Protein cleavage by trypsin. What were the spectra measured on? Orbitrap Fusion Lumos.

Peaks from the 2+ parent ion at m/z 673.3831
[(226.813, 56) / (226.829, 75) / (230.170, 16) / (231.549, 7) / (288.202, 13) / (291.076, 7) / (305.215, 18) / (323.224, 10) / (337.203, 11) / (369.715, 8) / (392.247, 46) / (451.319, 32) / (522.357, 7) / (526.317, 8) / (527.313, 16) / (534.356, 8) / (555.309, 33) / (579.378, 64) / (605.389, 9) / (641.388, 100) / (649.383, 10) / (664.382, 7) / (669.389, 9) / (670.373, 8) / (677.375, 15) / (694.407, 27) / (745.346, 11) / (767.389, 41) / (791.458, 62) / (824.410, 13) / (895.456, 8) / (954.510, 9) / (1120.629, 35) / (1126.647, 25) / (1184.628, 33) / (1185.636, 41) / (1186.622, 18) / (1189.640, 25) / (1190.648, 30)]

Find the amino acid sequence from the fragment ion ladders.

The 2+ precursor ion, m/z 673.3831, has neutral mass 1344.752 Da.

y series, reading in from the C-terminus, initial value water plus a proton (19.018):
y1 451.319: +432.301 = K(+304.21)
y2 522.357: +71.038 = A
y3 579.378: +57.021 = G
y4 694.407: +115.029 = a gap consistent with D
y5 791.458: +97.051 = P
Taking the last y ion from MH+ leaves 554.30 = tentatively C + F, or S + Y, after taking off the terminal +304.21, order unknown

b ladder, starting at 1.007 for a proton, read from the N-terminus:
b1 392.247: +391.240 = S with the terminal +304.21
b2 555.309: +163.062 = Y
b4 767.389: +212.080 = tentatively D + P, order unknown
b5 824.410: +57.021 = G
b6 895.456: +71.046 = A
Gap from the last b ion to MH+ - H2O: 432.29 = K(+304.21)

Partial sequence: [TMTpro]-SYP(115.029 Da)GAK[TMTpro].

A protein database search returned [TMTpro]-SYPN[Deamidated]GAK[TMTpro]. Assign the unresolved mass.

115.029: N[Deamidated], 115.027 by calculation
Its calculated mass is 1344.753 Da, and the precursor gives 1344.752.

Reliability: 99%
What each peak is:
  579.378 y3
  791.458 y5
  392.247 b1
  767.389 b4
  555.309 b2
  451.319 y1
  694.407 y4
  305.215 cleaved tag
  527.313 a2
  677.375 y4-NH3
  824.410 b5
  895.456 b6
  522.357 y2
  664.382 parent-H2O 2+